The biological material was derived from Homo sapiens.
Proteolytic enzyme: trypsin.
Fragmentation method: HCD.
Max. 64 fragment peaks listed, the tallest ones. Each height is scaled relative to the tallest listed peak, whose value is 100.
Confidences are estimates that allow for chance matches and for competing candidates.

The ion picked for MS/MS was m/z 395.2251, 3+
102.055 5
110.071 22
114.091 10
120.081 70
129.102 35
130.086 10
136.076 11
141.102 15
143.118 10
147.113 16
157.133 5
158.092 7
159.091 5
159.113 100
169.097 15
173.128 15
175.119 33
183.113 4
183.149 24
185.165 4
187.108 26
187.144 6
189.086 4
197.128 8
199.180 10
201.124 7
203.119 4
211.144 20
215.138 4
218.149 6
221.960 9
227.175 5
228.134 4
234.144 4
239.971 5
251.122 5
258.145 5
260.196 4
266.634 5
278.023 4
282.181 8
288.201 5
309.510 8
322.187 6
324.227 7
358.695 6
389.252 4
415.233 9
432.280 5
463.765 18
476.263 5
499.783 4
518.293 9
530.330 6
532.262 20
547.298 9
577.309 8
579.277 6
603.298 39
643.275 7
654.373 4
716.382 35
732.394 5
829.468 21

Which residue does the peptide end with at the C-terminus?
Arginine, R.

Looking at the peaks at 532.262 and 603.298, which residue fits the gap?
A residue mass of 71.037, that of alanine (A), matches the observed gap of 71.036.

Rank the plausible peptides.
SVAPLLAHGYR, probability 99%

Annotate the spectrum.
y1 175.12 | y4 532.26 | y4++ 266.63 | y5 603.30 | y6 716.38 | y6++ 358.70 | y7 829.47 | y7++ 415.23 | y8++ 463.77 | y8+++ 309.51 | b2 187.11 | b3 258.15 | y1-NH3 158.09 | b2-H2O 169.10 | a2 159.11 | internal-PL-CO 183.15 | internal-LL-CO 199.18 | internal-PL 211.14 | internal-LL 227.18 | internal-APL 282.18 | internal-LAH 322.19 | internal-PLL 324.23 | imm H 110.07 | imm Y 136.08